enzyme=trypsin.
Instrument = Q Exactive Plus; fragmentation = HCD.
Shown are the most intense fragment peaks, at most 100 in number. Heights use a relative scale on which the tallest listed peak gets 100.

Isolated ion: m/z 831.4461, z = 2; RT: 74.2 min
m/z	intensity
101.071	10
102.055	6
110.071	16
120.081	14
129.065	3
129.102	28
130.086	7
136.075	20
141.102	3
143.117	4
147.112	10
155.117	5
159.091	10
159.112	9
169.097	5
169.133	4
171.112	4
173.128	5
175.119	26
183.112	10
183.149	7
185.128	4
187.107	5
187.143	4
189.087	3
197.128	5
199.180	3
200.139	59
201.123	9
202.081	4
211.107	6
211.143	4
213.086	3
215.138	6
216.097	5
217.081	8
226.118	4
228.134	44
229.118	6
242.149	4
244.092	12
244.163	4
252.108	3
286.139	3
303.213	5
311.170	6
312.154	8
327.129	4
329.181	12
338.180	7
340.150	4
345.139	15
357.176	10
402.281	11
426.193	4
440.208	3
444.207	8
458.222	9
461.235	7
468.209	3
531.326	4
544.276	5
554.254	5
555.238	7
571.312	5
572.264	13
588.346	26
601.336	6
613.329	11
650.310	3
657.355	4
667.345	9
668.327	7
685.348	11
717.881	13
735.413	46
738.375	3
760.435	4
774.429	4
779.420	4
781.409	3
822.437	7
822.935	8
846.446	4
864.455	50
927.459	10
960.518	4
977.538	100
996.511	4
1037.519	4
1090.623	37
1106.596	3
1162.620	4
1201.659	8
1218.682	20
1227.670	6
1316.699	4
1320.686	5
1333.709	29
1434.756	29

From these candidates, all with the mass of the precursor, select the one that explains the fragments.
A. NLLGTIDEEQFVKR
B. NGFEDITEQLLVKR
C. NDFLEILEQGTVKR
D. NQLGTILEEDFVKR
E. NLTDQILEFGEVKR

E, i.e. NLTDQILEFGEVKR. The counts of b and y ions that match are 7 for A, 4 for B, 4 for C, 4 for D and 19 for E.

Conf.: 0.99
Marked peaks: immonium Q at 101.071 | immonium E at 102.055 | immonium F at 120.081 | y1 at 175.119 | LT-CO internal at 187.143 | TD-CO internal at 189.087 | LT-H2O internal at 197.128 | a2 at 200.139 | EV-CO internal at 201.123 | b2-NH3 at 211.107 | LT internal at 215.138 | DQ-CO internal at 216.097 | TD internal at 217.081 | b2 at 228.134 | EV internal at 229.118 | QI internal at 242.149 | DQ internal at 244.092 | GEV internal at 286.139 | y2 at 303.213 | b3-H2O at 311.170 | b3-NH3 at 312.154 | TDQ-H2O internal at 327.129 | b3 at 329.181 | TDQ internal at 345.139 | DQI internal at 357.176 | y3 at 402.281 | b4-H2O at 426.193 | b4 at 444.207 | LTDQ internal at 458.222 | y4 at 531.326 | b5-H2O at 554.254 | b5-NH3 at 555.238 | b5 at 572.264 | y5 at 588.346 | y10-NH3^2 at 601.336 | a6 at 657.355 | b6-H2O at 667.345 | b6-NH3 at 668.327 | b6 at 685.348 | y12^2 at 717.881 | y6 at 735.413 | y13^2 at 774.429 | b7-NH3 at 781.409 | precursor-H2O^2 at 822.437 | precursor-NH3^2 at 822.935 | y7-H2O at 846.446 | y7 at 864.455 | y8-NH3 at 960.518 | y8 at 977.538 | y9 at 1090.623 | y10-NH3 at 1201.659 | y10 at 1218.682 | y11 at 1333.709 | y12 at 1434.756